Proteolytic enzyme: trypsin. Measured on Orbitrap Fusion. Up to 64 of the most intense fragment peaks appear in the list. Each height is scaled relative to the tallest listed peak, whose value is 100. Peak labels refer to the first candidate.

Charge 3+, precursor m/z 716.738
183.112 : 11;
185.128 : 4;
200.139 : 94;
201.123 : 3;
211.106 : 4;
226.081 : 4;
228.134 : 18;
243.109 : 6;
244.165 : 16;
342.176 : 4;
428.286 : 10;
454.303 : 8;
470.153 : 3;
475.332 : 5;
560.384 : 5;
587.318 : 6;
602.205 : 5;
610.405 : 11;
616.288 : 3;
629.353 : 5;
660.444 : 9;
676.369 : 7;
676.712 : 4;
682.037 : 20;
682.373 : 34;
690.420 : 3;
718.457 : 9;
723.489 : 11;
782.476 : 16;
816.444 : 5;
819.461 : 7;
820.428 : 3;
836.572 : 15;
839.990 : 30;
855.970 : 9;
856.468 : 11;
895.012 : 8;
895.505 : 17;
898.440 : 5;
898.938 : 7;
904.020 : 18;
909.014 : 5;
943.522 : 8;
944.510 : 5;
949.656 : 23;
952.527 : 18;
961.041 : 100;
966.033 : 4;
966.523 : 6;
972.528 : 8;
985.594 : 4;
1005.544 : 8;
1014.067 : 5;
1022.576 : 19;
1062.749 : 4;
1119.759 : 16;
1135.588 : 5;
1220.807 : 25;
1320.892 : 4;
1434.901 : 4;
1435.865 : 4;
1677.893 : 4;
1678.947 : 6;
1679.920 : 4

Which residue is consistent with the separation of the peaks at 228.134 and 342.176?
gap=114.042; residue=asparagine (N); residue mass=114.043

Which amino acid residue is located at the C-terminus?
Lysine, symbol K.

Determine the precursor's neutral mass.
Taking the proton mass 1.00728 off the m/z and then multiplying by 3 gives 2147.192 Da.

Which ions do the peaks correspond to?
244.165 = y2; 454.303 = y4; 610.405 = y5; 723.489 = y6; 836.572 = y7; 949.656 = y8; 475.332 = y8(2+); 1062.749 = y9; 1119.759 = y10; 560.384 = y10(2+); 1220.807 = y11; 660.444 = y12(2+); 1434.901 = y13; 782.476 = y14(2+); 839.990 = y15(2+); 904.020 = y16(2+); 961.041 = y17(2+); 228.134 = b2; 342.176 = b3; 895.012 = y16-H2O(2+); 895.505 = y16-NH3(2+); 952.527 = y17-NH3(2+); 211.106 = b2-NH3; 1677.893 = b15-NH3; 944.510 = b17-NH3(2+); 200.139 = a2; 183.112 = internal VT-H2O; 201.123 = internal VT; 243.109 = internal NQ

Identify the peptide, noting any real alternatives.
NINQDEDVTGILLLRPLPK
Confidence: 0.99

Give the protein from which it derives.
Bifunctional protein FolD (folD, A0ABV1D081, Enterocloster hominis), residues 80 to 98.